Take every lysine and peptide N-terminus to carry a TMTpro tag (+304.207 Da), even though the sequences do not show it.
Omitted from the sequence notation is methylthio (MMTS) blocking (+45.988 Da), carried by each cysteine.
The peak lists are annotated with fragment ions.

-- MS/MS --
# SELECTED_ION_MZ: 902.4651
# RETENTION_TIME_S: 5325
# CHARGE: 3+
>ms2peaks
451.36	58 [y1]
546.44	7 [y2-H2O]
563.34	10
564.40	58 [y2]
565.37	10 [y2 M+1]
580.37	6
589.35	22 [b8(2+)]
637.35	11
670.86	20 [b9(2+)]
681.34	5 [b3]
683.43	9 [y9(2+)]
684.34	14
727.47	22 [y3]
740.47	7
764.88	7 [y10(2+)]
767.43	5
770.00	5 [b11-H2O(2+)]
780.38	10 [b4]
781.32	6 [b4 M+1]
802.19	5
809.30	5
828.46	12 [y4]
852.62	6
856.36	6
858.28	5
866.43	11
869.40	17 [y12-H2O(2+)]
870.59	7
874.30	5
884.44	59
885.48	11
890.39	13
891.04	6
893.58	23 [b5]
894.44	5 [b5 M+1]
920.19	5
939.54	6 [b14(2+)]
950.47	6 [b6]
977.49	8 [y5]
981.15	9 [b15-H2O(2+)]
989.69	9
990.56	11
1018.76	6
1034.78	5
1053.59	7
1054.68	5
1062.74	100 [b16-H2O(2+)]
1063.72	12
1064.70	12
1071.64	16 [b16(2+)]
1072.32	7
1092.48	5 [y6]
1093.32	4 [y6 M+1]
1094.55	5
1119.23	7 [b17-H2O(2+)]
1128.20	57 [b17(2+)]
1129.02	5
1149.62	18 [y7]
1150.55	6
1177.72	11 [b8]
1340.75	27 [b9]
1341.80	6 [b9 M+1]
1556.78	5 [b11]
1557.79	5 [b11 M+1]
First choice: TFQVLGNLYSEGDCTYLK - 0.99
PTMs: only the fixed ones
Chemical formula: C109[13C]14H191N23[15N]4O36S2
Monoisotopic mass: 2704.3738 Da
Precursor mass error: -0.1 ppm
Share of listed intensity explained: 67%
Bond coverage: 13 of 17
Taxon: Homo sapiens

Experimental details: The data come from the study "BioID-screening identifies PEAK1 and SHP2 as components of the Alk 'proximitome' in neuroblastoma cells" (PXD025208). The sample material stems from Homo sapiens. The sample: strain: neuroblastoma cell line expressing inducible ALK-BirA*; material: cells; extract: streptavidin pull-down of biotinylated proteins. Proteolysis: trypsin. Fragmentation by CID; spectra measured on Orbitrap Fusion Lumos. MS2 resolution: low (0.5 m/z tolerance).